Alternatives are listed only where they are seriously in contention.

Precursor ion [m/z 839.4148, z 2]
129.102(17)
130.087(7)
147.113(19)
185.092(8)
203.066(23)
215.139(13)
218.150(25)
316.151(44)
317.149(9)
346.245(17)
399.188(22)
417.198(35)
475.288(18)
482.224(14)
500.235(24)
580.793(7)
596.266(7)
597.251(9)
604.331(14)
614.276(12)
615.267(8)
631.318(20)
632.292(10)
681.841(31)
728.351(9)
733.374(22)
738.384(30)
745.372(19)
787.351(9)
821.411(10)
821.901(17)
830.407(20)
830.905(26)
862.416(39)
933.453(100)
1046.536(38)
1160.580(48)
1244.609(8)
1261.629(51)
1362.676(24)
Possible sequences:
1) SDLTTNLAEEEEKAK: secure
Modifications: none | Elemental formula: C69H116N18O30 | Precursor mass error: +2.7 ppm | Intensity explained: 90% | Bonds covered: 13 of 14 | Observed mass: 1676.815 Da | Specificity: one end was not made by the enzyme
Fragment annotation: 129.102 [y1-18], 130.087 [y1-17], 147.113 [y1], 203.066 [b2], 215.139 [int(LT)], 218.150 [y2], 316.151 [b3], 346.245 [y3], 399.188 [b4-18], 417.198 [b4], 475.288 [y4], 500.235 [b5-18], 580.793 [y10(2+)], 604.331 [y5], 614.276 [b6-18], 615.267 [b6-17], 631.318 [y11(2+)], 632.292 [b6], 681.841 [y12(2+)], 728.351 [b7-17], 733.374 [y6], 738.384 [y13(2+)], 745.372 [b7], 830.407 [precursor-18(2+)], 830.905 [precursor-17(2+)], 862.416 [y7], 933.453 [y8], 1046.536 [y9], 1160.580 [y10], 1244.609 [y11-17], 1261.629 [y11], 1362.676 [y12]

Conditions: The sample is from Mus musculus. Sample conditions: genotype: wild type; health: healthy. Enzyme: trypsin. The measurements used Q Exactive HF-X as the mass spectrometer and HCD for fragmentation.